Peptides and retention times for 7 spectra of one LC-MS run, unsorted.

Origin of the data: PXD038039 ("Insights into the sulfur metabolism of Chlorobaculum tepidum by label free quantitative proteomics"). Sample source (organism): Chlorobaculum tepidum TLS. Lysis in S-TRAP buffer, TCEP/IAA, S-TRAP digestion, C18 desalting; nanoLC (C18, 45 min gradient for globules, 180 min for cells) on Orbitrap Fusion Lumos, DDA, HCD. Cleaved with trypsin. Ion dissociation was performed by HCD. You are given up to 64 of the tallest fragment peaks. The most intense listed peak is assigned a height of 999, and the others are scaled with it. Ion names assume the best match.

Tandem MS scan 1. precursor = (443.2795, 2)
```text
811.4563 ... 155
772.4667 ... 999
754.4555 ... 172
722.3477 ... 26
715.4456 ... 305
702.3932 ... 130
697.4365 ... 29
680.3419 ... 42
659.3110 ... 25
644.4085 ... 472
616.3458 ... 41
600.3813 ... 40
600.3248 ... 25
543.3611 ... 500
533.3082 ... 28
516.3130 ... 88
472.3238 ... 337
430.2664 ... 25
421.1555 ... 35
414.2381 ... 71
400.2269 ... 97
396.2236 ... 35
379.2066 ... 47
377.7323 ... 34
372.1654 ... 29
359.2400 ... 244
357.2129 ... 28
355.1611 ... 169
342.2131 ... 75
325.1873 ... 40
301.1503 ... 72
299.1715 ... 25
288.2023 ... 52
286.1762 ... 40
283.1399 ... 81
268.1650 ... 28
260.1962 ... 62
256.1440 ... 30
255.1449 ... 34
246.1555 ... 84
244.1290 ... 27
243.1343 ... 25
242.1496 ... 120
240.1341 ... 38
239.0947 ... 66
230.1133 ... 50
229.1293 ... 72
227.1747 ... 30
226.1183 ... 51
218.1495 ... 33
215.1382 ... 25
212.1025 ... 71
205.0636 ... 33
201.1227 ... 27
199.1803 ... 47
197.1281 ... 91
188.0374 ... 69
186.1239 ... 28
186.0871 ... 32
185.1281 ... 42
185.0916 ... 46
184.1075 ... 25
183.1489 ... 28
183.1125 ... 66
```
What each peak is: 772.4667 -> y8; 543.3611 -> y5; 644.4085 -> y6; 472.3238 -> y4; 715.4456 -> y7; 359.2400 -> y3; 754.4555 -> y8-H2O; 242.1496 -> b3; 246.1555 -> y2; 342.2131 -> y3-NH3; 301.1503 -> int. GATA; 229.1293 -> y2-NH3; 414.2381 -> b5; 212.1025 -> int. GAT-H2O; 226.1183 -> int. ATA-H2O; 230.1133 -> int. GAT; 199.1803 -> int. II-CO; 185.1281 -> int. AI; 325.1873 -> b4-H2O; 286.1762 -> int. TAI; 396.2236 -> b5-H2O; 377.7323 -> y8-H2O 2+; 227.1747 -> int. II; 697.4365 -> y7-H2O; 268.1650 -> int. TAI-H2O; 357.2129 -> int. ATAI; 244.1290 -> int. ATA
Assignment: LGATAIIAR (99%)
Recorded at 83.3 min

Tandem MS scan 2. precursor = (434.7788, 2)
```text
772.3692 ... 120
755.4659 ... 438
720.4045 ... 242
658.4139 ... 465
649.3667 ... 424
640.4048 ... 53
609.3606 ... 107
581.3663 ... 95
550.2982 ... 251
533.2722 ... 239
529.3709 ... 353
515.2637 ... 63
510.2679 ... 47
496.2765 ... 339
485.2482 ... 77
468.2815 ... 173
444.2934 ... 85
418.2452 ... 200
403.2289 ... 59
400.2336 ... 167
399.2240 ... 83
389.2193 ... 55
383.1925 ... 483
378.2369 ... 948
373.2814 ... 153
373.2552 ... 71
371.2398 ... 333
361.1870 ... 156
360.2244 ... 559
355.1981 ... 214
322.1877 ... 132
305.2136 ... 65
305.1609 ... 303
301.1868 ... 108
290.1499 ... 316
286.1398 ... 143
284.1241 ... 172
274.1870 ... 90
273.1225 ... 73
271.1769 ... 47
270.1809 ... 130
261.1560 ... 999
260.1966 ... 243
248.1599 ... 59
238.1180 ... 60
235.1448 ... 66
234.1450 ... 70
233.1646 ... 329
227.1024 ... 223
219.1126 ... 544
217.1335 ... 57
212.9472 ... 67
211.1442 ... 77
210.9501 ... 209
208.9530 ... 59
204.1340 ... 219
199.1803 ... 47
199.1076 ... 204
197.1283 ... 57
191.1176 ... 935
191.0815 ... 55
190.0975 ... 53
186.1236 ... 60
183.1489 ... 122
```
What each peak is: 378.2369 -> y7 2+; 383.1925 -> int. PEGV; 658.4139 -> y6; 755.4659 -> y7; 529.3709 -> y5; 496.2765 -> b5; 260.1966 -> y2; 468.2815 -> a5; 284.1241 -> int. PEG; 373.2814 -> y3; 286.1398 -> int. EGV; 270.1809 -> int. GVI; 183.1489 -> a2; 609.3606 -> b6; 581.3663 -> a6; 399.2240 -> int. EGVI; 211.1442 -> b2; 640.4048 -> y6-H2O
Assignment: LPEGVILK (99%)
Recorded at 95.9 min

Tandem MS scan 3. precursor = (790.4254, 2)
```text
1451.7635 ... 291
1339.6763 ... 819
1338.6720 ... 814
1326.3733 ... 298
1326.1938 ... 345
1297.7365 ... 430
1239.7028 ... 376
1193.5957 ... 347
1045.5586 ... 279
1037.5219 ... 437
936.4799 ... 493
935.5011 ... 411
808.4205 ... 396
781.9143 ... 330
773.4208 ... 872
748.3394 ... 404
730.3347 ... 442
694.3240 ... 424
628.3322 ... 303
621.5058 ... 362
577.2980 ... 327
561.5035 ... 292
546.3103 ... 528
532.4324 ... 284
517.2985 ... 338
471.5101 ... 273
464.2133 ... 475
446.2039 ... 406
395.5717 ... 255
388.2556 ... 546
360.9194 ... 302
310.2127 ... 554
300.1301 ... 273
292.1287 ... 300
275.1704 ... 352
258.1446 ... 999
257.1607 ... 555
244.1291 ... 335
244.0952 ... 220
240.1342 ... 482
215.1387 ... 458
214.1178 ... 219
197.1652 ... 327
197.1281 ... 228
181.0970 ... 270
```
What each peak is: 258.1446 -> y2-NH3; 1339.6763 -> y11 M+1; 1338.6720 -> y11; 257.1607 -> y2-H2O; 388.2556 -> y3; 936.4799 -> y7; 1037.5219 -> y8; 935.5011 -> b8; 808.4205 -> y6; 275.1704 -> y2; 517.2985 -> y4; 781.9143 -> parent-NH3 2+; 628.3322 -> y5-NH3; 1451.7635 -> y12
Assignment: KLGPFTQYQELQK (99%)
Recorded at 101.6 min

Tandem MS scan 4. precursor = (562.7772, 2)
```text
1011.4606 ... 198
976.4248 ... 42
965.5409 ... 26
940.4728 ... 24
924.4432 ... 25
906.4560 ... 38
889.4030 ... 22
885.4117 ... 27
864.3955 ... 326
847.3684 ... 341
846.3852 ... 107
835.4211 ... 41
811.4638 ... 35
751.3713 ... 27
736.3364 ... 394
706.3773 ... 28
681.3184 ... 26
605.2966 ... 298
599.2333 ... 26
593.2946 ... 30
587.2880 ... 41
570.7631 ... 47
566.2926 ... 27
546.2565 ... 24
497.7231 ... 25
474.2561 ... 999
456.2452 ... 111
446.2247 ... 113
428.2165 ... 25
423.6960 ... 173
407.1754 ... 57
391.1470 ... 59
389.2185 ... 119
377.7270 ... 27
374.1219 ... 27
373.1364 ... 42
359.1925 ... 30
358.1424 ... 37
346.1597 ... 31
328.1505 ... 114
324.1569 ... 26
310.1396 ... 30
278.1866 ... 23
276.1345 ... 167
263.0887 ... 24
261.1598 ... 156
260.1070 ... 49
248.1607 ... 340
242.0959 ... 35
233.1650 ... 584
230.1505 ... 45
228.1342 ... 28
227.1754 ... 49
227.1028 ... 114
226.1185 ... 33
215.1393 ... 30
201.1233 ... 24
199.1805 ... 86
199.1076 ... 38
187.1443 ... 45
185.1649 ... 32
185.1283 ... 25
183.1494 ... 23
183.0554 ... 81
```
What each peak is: 474.2561 -> y4; 233.1650 -> a2; 736.3364 -> y6; 847.3684 -> y7-NH3; 248.1607 -> y2; 864.3955 -> y7; 605.2966 -> y5; 1011.4606 -> y8; 423.6960 -> y7-H2O 2+; 276.1345 -> int. FQ; 261.1598 -> b2; 389.2185 -> b3; 328.1505 -> int. PET; 227.1028 -> int. PE; 456.2452 -> y4-H2O; 846.3852 -> y7-H2O; 391.1470 -> int. QMM; 407.1754 -> int. FQM; 260.1070 -> int. QM; 230.1505 -> y2-H2O; 587.2880 -> y5-H2O; 199.1076 -> int. PE-CO; 358.1424 -> int. MPE; 359.1925 -> y3-H2O; 310.1396 -> int. PET-H2O; 497.7231 -> y8-NH3 2+; 263.0887 -> int. MM
Assignment: IFQMMPETK (99%)
Recorded at 98.9 min

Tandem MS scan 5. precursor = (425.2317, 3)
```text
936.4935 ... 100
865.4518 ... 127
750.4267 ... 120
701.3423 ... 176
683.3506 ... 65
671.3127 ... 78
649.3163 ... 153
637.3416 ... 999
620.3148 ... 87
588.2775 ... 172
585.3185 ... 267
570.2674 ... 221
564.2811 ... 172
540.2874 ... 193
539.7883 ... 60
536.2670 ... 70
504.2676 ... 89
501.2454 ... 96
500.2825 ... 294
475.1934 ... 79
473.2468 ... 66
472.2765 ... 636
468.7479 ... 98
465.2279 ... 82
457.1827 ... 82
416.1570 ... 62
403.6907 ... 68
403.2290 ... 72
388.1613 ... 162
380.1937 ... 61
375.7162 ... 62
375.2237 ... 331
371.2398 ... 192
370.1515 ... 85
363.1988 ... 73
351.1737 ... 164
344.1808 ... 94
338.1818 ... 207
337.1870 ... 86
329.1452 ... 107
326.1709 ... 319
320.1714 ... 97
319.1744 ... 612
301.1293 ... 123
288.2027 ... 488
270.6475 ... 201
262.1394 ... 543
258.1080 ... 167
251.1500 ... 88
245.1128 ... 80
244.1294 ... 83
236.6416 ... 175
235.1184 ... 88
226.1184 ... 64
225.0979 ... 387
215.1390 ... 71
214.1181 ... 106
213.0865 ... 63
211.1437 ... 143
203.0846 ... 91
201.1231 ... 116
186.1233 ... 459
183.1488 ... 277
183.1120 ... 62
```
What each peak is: 637.3416 -> parent 2+; 472.2765 -> y4; 262.1394 -> y2; 375.2237 -> y3; 326.1709 -> int. PLD; 570.2674 -> b5-H2O; 338.1818 -> b3; 236.6416 -> y4 2+; 588.2775 -> b5; 388.1613 -> int. SHY; 201.1231 -> b2; 936.4935 -> y8; 320.1714 -> b3-H2O; 501.2454 -> b4; 370.1515 -> int. SHY-H2O; 244.1294 -> y2-H2O; 245.1128 -> y2-NH3; 475.1934 -> int. SHYS; 473.2468 -> a4; 683.3506 -> b6-H2O; 183.1120 -> b2-H2O
Assignment: ISHYSLTPLDK (99%)
Recorded at 87.0 min

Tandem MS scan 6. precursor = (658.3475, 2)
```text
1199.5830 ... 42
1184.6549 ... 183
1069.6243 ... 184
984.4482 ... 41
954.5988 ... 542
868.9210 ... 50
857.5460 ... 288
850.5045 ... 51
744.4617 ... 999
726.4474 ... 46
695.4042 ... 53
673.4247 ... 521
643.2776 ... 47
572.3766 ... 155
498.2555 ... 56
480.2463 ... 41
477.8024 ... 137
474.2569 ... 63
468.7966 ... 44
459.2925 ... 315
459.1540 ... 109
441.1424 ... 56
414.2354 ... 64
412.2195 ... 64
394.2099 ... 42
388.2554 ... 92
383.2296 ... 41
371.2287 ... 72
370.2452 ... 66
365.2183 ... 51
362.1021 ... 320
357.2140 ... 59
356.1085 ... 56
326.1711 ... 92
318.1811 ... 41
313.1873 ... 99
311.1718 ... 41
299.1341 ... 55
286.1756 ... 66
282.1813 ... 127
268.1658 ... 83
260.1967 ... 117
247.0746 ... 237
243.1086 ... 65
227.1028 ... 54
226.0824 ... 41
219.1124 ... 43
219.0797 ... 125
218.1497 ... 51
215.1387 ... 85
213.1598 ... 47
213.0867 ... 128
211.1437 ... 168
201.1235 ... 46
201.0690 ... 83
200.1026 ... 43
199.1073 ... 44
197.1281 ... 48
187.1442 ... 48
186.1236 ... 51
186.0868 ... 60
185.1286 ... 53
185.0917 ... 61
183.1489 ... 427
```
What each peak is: 744.4617 -> y7; 954.5988 -> y9; 673.4247 -> y6; 183.1489 -> int. PI-CO; 362.1021 -> b3; 459.2925 -> y4; 857.5460 -> y8; 247.0746 -> b2; 1069.6243 -> y10; 1184.6549 -> y11; 211.1437 -> int. PI; 572.3766 -> y5; 477.8024 -> y9 2+; 213.0867 -> int. DP; 282.1813 -> int. PIA; 219.0797 -> a2; 260.1967 -> y2; 459.1540 -> b4; 313.1873 -> int. IAQ; 326.1711 -> int. DPI; 388.2554 -> y3; 215.1387 -> int. TI; 268.1658 -> int. IAT-H2O; 371.2287 -> y3-NH3; 370.2452 -> y3-H2O; 286.1756 -> int. IAT; 414.2354 -> int. TIAQ; 185.0917 -> int. DP-CO; 357.2140 -> int. ATIA; 441.1424 -> b4-H2O; 185.1286 -> int. IA; 197.1281 -> int. TI-H2O; 187.1442 -> int. TI-CO; 643.2776 -> b6; 726.4474 -> y7-H2O; 468.7966 -> y9-H2O 2+; 200.1026 -> int. AQ; 383.2296 -> int. PIAT
Assignment: MDDPIATIAQLK (99%)
Recorded at 139.3 min

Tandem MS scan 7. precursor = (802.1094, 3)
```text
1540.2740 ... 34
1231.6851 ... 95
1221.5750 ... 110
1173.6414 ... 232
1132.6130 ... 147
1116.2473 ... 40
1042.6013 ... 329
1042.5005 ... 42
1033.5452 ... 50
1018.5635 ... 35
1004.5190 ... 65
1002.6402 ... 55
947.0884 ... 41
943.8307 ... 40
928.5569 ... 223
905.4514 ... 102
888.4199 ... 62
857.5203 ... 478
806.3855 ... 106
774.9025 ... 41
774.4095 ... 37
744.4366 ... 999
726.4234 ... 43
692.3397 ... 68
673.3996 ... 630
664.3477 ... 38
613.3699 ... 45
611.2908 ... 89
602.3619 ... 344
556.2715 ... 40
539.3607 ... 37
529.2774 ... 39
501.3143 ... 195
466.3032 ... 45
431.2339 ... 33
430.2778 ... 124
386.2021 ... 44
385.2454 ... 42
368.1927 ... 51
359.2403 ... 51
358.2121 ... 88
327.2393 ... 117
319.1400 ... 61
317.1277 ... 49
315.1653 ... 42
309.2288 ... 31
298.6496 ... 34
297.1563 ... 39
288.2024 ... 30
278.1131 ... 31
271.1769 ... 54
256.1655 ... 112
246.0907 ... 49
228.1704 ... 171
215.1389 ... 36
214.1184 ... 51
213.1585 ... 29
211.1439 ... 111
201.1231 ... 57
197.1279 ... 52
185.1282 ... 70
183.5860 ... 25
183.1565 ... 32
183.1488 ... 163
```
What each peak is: 744.4366 -> y8; 673.3996 -> y7; 857.5203 -> y9; 602.3619 -> y6; 1042.6013 -> y11; 1173.6414 -> y12; 928.5569 -> y10; 501.3143 -> y5; 228.1704 -> b2; 1132.6130 -> b10; 430.2778 -> y4; 327.2393 -> b3; 256.1655 -> int. ALA; 211.1439 -> b2-NH3; 1231.6851 -> b11; 358.2121 -> int. PLF; 185.1282 -> int. AL; 692.3397 -> int. PLFGNY; 319.1400 -> int. FGN; 271.1769 -> y2-NH3; 197.1279 -> int. VP; 214.1184 -> int. NV; 359.2403 -> y3; 317.1277 -> int. MNA; 246.0907 -> int. MN; 726.4234 -> y8-H2O; 315.1653 -> int. AATA; 529.2774 -> int. PLFGN; 774.4095 -> b14 2+; 1018.5635 -> b9; 309.2288 -> b3-H2O; 278.1131 -> int. NY; 288.2024 -> y2
Assignment: VKVPLFGNYNVMNALAATAAAIR (99%)
Recorded at 186.8 min